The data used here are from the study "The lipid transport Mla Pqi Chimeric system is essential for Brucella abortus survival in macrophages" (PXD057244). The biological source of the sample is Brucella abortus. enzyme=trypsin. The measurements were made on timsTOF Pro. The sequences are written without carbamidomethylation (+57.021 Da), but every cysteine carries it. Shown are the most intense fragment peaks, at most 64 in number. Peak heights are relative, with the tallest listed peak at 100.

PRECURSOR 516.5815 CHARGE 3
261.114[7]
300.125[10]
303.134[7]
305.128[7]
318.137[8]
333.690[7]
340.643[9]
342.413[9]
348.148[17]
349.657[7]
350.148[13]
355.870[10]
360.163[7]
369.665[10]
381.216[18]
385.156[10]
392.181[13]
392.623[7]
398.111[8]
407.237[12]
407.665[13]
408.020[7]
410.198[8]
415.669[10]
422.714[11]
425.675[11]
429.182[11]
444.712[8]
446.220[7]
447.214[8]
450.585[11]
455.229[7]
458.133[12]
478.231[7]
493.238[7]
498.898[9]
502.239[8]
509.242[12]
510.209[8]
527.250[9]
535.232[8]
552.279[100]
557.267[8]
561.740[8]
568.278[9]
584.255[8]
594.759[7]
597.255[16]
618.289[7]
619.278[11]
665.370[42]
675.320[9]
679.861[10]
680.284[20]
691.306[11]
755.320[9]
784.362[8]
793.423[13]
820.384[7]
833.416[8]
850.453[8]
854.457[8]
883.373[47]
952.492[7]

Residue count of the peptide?
Residue count: 15.

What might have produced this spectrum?
1. GPHM[Oxidation]ASTGQIGNSFK 99%

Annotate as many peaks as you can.
381.216 -> y3, 552.279 -> y5, 665.370 -> y6, 793.423 -> y7, 850.453 -> y8, 510.209 -> b5, 597.255 -> b6, 349.657 -> b7++, 755.320 -> b8, 883.373 -> b9, 527.250 -> b11++, 584.255 -> b12++, 478.231 -> y4-NH3, 833.416 -> y8-NH3, 446.220 -> b5-CH4SO, 680.284 -> b7-H2O, 340.643 -> b7-H2O++, 619.278 -> b13-NH3++

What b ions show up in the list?
b5, b6, b7, b8, b9, b11 and b12.

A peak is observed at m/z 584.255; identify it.
m/z 584.255 = b12++; the first 12 residues (GPHMASTGQIGN), charge 2+.